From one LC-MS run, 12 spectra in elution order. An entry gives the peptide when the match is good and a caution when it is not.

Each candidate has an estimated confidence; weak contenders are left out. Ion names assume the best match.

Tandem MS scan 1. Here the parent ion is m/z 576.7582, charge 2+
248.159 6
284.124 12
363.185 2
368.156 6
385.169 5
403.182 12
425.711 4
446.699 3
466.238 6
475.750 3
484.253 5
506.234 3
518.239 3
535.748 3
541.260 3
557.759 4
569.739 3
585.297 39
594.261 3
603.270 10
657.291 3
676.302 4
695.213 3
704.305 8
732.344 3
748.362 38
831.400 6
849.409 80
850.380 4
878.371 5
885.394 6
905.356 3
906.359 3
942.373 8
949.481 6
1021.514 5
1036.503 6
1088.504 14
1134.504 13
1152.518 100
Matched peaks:
248.159  y2
363.185  y3
905.356  b9
1152.518  prec
906.359  b9 13C
Suggested sequence: NSSTNTNADTK
Posterior probability: 60%
Runners-up: PLSM[Oxidation]ETDDTK (prob. 5%)
More than one peptide fits the precursor and some of the fragments.

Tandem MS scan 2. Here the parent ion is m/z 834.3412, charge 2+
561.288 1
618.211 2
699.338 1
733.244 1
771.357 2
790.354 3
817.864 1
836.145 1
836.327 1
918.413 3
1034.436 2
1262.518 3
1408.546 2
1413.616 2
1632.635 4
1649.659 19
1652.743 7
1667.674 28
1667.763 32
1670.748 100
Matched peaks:
561.288  y5
790.354  y7
918.413  y9
1262.518  y12
1408.546  y13-NH3
618.211  b5-NH3
733.244  b6-NH3
1667.674  prec
Suggested sequence: QNYNDDGANDGDIEK
Posterior probability: 90%
Protein: GTPase-activating protein SAC7 (SAC7, P17121)
Organism: Saccharomyces cerevisiae
Residues the ladder does not order: Q1-Y3, N4-D6, G7-A8, N9-D10, G11-K15

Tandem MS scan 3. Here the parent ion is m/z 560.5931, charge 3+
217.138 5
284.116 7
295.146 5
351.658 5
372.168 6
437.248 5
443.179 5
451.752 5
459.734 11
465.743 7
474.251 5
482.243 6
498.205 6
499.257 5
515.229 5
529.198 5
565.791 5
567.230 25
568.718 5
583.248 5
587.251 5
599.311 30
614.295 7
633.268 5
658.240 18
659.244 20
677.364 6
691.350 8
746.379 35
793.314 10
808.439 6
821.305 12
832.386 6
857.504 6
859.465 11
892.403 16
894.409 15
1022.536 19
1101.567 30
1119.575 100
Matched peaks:
599.311  y5
746.379  y6
859.465  y7
1022.536  y8
498.205  b5
658.240  b6
821.305  b7
793.314  a7
Suggested sequence: HAMTGC[Carbamidomethyl]YLFSHEVK
Posterior probability: 90%
Protein: Dolichyl-phosphate-mannose--protein mannosyltransferase 1 (PMT1, P33775)
Organism: Saccharomyces cerevisiae
Residues the ladder does not order: H1-G5, S10-K14

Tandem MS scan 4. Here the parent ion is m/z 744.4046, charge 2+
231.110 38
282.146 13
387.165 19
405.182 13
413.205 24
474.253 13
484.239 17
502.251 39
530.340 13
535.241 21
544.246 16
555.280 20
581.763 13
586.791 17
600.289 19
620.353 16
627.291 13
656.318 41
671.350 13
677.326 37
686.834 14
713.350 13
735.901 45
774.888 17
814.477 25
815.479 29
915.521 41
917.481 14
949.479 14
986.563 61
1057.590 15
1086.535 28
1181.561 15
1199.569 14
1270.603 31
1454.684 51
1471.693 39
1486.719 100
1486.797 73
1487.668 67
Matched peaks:
530.340  y4
814.477  y7
915.521  y8
986.563  y9
1057.590  y10
502.251  b5
620.353  y12-H2O++
413.205  b4-H2O
484.239  b5-H2O
555.280  b6-H2O
656.318  b7-H2O
713.350  b8-H2O
474.253  a5
735.901  prec-NH3++
Suggested sequence: TETVAATGNIIIER
Posterior probability: 90%
Protein: Glucosamine 6-phosphate N-acetyltransferase (GNA1, P43577)
Organism: Saccharomyces cerevisiae
Residues the ladder does not order: T1-V4, G8-I10, I11-R14

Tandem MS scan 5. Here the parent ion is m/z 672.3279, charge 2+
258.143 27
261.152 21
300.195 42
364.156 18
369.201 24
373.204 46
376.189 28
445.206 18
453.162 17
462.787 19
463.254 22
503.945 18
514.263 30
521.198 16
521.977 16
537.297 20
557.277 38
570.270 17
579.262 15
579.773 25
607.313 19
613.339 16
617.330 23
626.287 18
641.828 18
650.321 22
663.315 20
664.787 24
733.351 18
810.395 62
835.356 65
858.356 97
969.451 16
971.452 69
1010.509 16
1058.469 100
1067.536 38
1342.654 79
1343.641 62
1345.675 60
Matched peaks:
514.263  y4
858.356  y7
971.452  y8
1058.469  y9
373.204  b4
570.270  y10-H2O++
663.315  prec-H2O++
1343.641  prec
Suggested sequence: SVVSLDDNGFYK
Posterior probability: 90%
Protein: Chromatin modification-related protein EAF1 (EAF1, Q06337)
Organism: Saccharomyces cerevisiae
Residues the ladder does not order: S1-V3, D6-N8, G9-K12

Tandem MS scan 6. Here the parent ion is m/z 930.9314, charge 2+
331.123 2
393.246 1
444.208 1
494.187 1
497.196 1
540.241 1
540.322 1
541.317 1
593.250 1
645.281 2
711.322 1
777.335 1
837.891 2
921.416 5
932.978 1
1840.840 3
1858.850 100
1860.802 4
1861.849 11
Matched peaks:
711.322  y6
331.123  b3
494.187  b4
593.250  b5
Suggested sequence: SNEYVANIC[Carbamidomethyl]VYADQSK
Posterior probability: 90%
Protein: Long-chain-fatty-acid--CoA ligase 1 (FAA1, P30624)
Organism: Saccharomyces cerevisiae
Residues the ladder does not order: S1-E3, A6-V10, Y11-K16

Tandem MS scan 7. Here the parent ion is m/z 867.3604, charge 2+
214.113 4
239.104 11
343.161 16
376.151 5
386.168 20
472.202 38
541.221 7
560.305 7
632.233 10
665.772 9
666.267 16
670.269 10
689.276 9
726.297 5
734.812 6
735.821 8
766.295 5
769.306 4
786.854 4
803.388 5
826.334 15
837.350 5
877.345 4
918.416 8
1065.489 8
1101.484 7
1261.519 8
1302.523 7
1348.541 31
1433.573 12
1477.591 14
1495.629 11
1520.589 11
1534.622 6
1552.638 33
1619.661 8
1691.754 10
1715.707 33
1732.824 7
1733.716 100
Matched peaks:
239.104  y2
386.168  y3
689.276  y6
826.334  y7
1520.589  y12
1619.661  y13
343.161  b3
472.202  b4
632.233  b5
1261.519  b10
1348.541  b11
1495.629  b12
1552.638  b13
665.772  b11-H2O++
666.267  b11-NH3++
1477.591  b12-H2O
1534.622  b13-H2O
1733.716  prec
Suggested sequence: NVEEC[Carbamidomethyl]YLHSESFGY
Posterior probability: 99%
Protein: Ferric/cupric reductase transmembrane component 7 (FRE7, Q12333)
Organism: Saccharomyces cerevisiae
Residues the ladder does not order: Y6-L7, S9-E10

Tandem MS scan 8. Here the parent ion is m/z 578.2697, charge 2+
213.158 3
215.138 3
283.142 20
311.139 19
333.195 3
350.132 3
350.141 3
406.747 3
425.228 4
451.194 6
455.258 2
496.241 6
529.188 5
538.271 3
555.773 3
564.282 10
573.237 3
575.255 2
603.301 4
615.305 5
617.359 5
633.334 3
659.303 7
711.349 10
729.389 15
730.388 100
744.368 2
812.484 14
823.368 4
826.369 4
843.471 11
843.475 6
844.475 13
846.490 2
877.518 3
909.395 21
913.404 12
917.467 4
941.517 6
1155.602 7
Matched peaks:
451.194  y3
564.282  y4
711.349  y5
826.369  y6
913.404  y7
215.138  a2
Suggested sequence: EISDFLM[Oxidation]ER
Posterior probability: 90%
Residues the ladder does not order: E1-I2, M7-R9

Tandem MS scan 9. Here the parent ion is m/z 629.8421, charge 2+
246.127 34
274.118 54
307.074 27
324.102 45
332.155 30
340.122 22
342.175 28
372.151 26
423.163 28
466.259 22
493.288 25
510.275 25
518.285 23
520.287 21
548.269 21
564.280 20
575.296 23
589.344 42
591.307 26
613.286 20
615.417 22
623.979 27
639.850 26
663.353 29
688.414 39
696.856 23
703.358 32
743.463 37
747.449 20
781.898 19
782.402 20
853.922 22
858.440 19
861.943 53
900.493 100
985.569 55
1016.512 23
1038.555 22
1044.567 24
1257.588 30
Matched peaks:
743.463  y6
985.569  y8
493.288  y8++
274.118  b2
246.127  a2
Suggested sequence: SWNQEQLLLK
Posterior probability: 60%

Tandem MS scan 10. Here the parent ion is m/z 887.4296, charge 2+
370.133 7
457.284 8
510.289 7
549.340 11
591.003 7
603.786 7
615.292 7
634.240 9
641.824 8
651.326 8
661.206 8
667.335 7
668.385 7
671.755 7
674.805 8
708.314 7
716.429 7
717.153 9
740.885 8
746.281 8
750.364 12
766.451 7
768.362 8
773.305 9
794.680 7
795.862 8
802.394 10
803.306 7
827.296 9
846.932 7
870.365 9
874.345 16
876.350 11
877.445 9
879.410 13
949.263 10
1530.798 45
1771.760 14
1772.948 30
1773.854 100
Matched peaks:
716.429  y6
773.305  b7
370.133  b4-NH3
1773.854  prec
Suggested sequence: NGSQEQELGDIVDEIK
Posterior probability: 60%

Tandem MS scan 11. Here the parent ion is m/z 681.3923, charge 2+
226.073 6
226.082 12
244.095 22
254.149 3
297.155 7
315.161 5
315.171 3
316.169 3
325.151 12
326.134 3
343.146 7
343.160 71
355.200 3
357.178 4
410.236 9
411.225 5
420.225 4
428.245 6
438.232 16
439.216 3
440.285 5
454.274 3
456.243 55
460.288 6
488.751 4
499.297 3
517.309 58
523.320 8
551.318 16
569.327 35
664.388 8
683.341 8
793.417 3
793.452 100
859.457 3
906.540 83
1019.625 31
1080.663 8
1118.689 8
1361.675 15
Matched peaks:
460.288  y4
517.309  y5
793.452  y7
906.540  y8
1019.625  y9
1118.689  y10
244.095  b2
343.160  b3
456.243  b4
569.327  b5
499.297  y5-H2O
226.082  b2-H2O
325.151  b3-H2O
326.134  b3-NH3
438.232  b4-H2O
439.216  b4-NH3
551.318  b5-H2O
440.285  internal NVII
Suggested sequence: ENVIILYGTLAR
Posterior probability: 99%
Protein: eIF-2-alpha kinase activator GCN1 (GCN1, P33892)
Organism: Saccharomyces cerevisiae
Residues the ladder does not order: E1-N2, L6-Y7, T9-R12

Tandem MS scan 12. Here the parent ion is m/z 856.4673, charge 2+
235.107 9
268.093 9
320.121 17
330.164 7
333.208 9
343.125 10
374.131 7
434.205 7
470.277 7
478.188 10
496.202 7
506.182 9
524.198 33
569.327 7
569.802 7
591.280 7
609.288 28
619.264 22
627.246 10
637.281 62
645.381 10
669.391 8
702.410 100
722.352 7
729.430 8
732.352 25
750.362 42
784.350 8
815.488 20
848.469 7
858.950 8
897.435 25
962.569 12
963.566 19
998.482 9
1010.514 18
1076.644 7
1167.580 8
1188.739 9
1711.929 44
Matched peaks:
333.208  y3
645.381  y6
702.410  y7
815.488  y8
962.569  y9
1188.739  y11
524.198  b5
637.281  b6
750.362  b7
897.435  b8
1010.514  b9
506.182  b5-H2O
619.264  b6-H2O
732.352  b7-H2O
496.202  a5
609.288  a6
1711.929  prec
330.164  internal SEI
Suggested sequence: SGYSEIIFLGAQIVSK
Posterior probability: 90%
Protein: Actin-like protein ARP9 (ARP9, Q05123)
Organism: Saccharomyces cerevisiae
Residues the ladder does not order: S1-E5, A11-I13, V14-K16

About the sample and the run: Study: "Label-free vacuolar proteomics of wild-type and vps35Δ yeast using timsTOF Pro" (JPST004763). Sample organism: Saccharomyces cerevisiae. Experimental condition: strain: BY4741; material: isolated vacuoles; genotype: vps35 deletion; time: stationary phase. enzyme=trypsin. Measured on timsTOF Pro.